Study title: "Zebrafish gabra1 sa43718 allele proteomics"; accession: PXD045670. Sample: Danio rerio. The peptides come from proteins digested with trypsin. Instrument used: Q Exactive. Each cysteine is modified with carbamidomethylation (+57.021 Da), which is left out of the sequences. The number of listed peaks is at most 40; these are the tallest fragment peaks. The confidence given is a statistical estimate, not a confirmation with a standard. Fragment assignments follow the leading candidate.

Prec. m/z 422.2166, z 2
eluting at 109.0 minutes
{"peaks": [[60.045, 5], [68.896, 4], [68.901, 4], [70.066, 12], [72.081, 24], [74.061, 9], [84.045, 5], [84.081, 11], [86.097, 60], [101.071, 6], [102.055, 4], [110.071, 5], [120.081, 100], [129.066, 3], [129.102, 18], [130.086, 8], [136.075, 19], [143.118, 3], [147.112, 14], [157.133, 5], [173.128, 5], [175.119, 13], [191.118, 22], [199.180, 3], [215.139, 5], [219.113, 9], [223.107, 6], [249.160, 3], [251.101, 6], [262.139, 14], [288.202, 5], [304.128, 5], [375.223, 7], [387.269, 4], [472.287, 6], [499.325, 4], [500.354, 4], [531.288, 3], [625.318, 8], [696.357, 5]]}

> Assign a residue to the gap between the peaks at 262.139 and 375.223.
The residue mass of leucine or isoleucine (L/I) is 113.084, which matches the gap of 113.084.

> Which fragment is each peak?
immonium S 60.045
immonium K-NH3 84.081
immonium L/I 86.097
immonium F 120.081
y1-H2O 129.102
y1-NH3 130.086
immonium Y 136.075
y1 147.112
a2 191.118
b2 219.113
int SY-CO 223.107
int SY 251.101
y2 262.139
y3 375.223
y5 625.318
y6 696.357

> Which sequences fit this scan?
FASYIDK
Estimated probability: 99%

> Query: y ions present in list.
y1, y2, y3, y5 and y6.